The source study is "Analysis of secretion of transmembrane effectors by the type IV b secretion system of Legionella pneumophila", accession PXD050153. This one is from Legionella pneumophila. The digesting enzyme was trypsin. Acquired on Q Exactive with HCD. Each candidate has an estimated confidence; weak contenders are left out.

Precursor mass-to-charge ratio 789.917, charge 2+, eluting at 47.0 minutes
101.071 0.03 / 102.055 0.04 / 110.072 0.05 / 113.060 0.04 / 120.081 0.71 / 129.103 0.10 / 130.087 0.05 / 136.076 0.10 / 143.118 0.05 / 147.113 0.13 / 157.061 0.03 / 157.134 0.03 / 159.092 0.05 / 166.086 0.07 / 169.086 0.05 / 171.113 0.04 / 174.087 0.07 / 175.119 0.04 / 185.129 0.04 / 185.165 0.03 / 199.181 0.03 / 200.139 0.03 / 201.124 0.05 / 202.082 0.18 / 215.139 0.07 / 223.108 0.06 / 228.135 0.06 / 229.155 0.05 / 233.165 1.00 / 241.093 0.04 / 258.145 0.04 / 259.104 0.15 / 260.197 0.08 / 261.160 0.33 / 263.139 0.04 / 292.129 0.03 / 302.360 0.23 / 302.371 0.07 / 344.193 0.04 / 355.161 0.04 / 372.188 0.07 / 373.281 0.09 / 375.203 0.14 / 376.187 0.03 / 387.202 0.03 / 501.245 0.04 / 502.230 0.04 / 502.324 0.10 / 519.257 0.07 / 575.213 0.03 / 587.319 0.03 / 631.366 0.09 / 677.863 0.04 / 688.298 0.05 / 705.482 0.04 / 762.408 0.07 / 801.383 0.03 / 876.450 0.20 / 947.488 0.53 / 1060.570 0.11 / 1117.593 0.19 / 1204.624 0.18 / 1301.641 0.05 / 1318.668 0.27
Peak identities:
y1 +K	147.113
y2 +L	260.197
y3 +L	373.281
y4 +E	502.324
y5 +E	631.366
y6 +M	762.408
y7 +N	876.450
y8 +A	947.488
y9 +I	1060.570
y10 +G	1117.593
y11 +S	1204.624
y12 +N	1318.668
b2 +FI	261.160
b3 +N	375.203
b5 +SG	519.257
y1-H2O	129.103
y1-NH3	130.087
b5-H2O	501.245
b5-NH3	502.230
a2	233.165
GI-CO internal	143.118
IA-CO internal	157.134
GI internal	171.113
NS-CO internal	174.087
IA internal	185.129
IN-CO internal	200.139
NS internal	202.082
IN internal	228.135
NSG-H2O internal	241.093
SGI internal	258.145
NSG internal	259.104
INSG internal	372.188
E immonium	102.055
F immonium	120.081
Proposed peptides:
#1 FINSGIANMEELLK, probability 99%
Formula: C70H115N17O22S; Calculated mass: 1577.8123 Da; Matched intensity: 78%; Bond coverage: 12 of 13; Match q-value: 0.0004; Measured neutral mass: 1577.819 Da; Order not fixed by the main ion series: F1-I2